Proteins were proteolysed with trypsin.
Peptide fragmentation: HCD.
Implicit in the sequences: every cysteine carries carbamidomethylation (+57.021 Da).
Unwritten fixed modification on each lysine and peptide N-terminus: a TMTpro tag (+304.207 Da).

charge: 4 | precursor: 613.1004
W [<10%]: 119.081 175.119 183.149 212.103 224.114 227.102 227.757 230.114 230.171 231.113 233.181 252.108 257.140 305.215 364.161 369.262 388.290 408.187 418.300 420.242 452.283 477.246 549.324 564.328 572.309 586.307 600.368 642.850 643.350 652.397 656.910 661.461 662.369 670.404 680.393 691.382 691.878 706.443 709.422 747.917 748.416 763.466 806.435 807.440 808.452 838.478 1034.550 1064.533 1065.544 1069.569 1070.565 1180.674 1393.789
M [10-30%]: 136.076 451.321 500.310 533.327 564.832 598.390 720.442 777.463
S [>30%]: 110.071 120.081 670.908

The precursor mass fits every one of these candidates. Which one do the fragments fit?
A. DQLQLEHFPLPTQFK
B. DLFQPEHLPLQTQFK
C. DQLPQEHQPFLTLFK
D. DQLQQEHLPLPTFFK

B, which is DLFQPEHLPLQTQFK. b and y ion matches: 3 for A, 11 for B, 3 for C and 3 for D.

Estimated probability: 99%
Ions assigned:
H immonium	110.071
F immonium	120.081
internal QT-H2O	212.103
internal PE	227.102
internal QT	230.114
cleaved tag	305.215
internal PEH	364.161
b1	420.242
y1	451.321
internal PEHL	477.246
b2	533.327
b7 2+	586.307
y2	598.390
b8 2+	642.850
b8 2+ 13C	643.350
a3	652.397
b3	680.393
b9 2+	691.382
b9 2+ 13C	691.878
y3-NH3	709.422
b10 2+	747.917
b10 2+ 13C	748.416
b4	808.452
b6	1034.550